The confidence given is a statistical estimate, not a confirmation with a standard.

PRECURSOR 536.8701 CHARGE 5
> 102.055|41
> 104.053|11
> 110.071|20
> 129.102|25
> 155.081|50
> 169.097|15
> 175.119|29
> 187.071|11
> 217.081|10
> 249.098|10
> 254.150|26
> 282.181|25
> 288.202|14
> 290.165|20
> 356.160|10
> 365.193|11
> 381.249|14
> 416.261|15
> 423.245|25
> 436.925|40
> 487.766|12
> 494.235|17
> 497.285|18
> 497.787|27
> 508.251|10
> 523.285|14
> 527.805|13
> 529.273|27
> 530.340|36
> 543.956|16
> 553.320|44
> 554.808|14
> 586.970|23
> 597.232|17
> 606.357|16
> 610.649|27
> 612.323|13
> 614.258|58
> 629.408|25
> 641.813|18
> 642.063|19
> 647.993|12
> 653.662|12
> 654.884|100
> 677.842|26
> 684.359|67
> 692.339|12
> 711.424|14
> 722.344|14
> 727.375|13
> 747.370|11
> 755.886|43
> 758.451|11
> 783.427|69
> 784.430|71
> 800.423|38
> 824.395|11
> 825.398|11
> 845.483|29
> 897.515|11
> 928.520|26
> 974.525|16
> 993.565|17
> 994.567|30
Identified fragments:
immonium E 102.055
y4 530.340
y7 845.483
y1 175.119
y16³⁺ 610.649
y7²⁺ 423.245
y5 629.408
y15³⁺ 586.970
immonium H 110.071
b4 494.235
y14³⁺ 543.956
y8 974.525
b6 722.344
y2 288.202
y9²⁺ 523.285
y17³⁺ 653.662
y8²⁺ 487.766
y6 758.451
b3 365.193
internal QHEL 508.251
Top hit: VQHELDEAEERADIAESQ(deam)VNKLR
Confidence: 98%
PTMs: deamidation on Q18
Calculated mass: 2679.3100 Da
Error: +1.5 ppm
Explained intensity: 26%
Neutral mass: 2679.314 Da
Stretches of unproven order: V1-H3, L5-D6, E10-I14, N20-K21

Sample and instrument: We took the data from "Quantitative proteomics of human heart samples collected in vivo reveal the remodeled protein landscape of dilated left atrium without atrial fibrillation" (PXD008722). Sample origin: Homo sapiens. Sample details: material: right atrium biopsy; clinical group: mitral valve regurgitation; fraction: 4. Enzyme: trypsin. Run on Q Exactive, fragmented with HCD.